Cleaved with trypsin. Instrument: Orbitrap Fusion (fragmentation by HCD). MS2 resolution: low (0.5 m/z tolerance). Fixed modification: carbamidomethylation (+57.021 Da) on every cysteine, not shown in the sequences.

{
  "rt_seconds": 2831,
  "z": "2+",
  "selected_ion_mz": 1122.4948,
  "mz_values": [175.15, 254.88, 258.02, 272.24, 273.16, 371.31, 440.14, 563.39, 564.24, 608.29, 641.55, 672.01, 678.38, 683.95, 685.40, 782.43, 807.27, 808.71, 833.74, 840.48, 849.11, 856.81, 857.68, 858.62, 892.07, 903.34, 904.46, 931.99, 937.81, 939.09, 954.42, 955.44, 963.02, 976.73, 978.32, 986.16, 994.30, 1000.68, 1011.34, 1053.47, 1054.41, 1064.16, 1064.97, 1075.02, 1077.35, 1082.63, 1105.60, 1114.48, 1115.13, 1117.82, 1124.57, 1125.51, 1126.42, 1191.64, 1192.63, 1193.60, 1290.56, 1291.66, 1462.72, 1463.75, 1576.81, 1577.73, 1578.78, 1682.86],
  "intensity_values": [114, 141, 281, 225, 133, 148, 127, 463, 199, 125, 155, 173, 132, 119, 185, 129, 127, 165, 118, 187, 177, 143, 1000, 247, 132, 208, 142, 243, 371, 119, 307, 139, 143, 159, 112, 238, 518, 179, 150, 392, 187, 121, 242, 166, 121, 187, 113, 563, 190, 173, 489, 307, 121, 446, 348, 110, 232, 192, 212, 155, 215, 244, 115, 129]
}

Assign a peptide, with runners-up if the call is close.
AWLCHNGDVAPSEEDYQPR (confident)

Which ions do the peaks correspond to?
y1: 175.15
y2: 272.24
b3: 371.31
y4: 563.39
y4 isotope: 564.24
y5: 678.38
b6: 782.43
y15++: 857.68
y16++: 937.81
b8: 954.42
b8 isotope: 955.44
y17++: 994.30
b9: 1053.47
b9 isotope: 1054.41
b10: 1124.57
b10 isotope: 1125.51
y10: 1191.64
y10 isotope: 1192.63
y11: 1290.56
y13: 1462.72
y13 isotope: 1463.75
y14: 1576.81
y14 isotope: 1577.73

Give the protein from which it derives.
NADH:ubiquinone oxidoreductase 17.2 kD subunit (TK0001_5069, A0A2N9AWF8), residues 109 to 127; number of other genes with the same peptide: 1.

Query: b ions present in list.
b3, b6, b8, b9 and b10.

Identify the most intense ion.
That peak, m/z 857.68, is y15++: the last 15 residues (HNGDVAPSEEDYQPR), charge 2+.